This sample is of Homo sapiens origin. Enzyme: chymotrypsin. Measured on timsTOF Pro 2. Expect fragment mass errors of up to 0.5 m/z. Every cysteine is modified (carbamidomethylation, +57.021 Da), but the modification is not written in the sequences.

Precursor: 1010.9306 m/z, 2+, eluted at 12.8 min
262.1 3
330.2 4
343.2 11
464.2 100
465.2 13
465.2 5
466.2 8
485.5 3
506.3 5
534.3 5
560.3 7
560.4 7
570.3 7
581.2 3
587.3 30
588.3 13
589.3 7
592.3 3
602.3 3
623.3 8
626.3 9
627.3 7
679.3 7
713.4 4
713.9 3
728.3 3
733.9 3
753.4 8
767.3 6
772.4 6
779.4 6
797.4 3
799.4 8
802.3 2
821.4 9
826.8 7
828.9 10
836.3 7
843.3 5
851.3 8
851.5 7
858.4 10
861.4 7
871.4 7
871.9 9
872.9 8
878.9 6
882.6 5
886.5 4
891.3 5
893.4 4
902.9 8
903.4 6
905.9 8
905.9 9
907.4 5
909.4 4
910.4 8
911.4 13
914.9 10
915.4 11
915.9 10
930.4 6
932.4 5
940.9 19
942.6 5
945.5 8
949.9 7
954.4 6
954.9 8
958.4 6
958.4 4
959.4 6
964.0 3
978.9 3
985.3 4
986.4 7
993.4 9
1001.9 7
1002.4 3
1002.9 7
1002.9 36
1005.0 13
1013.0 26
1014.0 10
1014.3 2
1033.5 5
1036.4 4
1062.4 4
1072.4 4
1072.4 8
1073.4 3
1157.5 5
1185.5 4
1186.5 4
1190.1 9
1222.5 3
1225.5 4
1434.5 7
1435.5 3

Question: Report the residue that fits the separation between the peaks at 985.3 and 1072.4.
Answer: It works out to 87.1, which fits serine (S) (residue mass 87.0).

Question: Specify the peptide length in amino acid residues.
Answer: Length: 20 residues.

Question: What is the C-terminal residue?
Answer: S, that is, serine.

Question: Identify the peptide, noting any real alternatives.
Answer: NSKAGEPDGESLDEQPSSSS
Chance of being right: 99%

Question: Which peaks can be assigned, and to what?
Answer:
m/z 262.1: y(3)-H2O
m/z 330.2: b(3)
m/z 464.2: y(5)
m/z 465.2: y(5) M+1
m/z 570.3: b(6)-NH3
m/z 587.3: b(6)
m/z 588.3: b(6) M+1
m/z 592.3: y(6)
m/z 799.4: b(8)
m/z 836.3: y(8)
m/z 910.4: y(18)^2
m/z 914.9: b(18)^2
m/z 932.4: y(9)-NH3
m/z 985.3: b(10)
m/z 1036.4: y(10)
m/z 1072.4: b(11)
m/z 1073.4: b(11) M+1
m/z 1185.5: b(12)
m/z 1222.5: y(12)
m/z 1434.5: y(14)
m/z 1435.5: y(14) M+1

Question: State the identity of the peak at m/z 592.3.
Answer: m/z 592.3 is y(6): the last 6 residues (QPSSSS), charge 1+.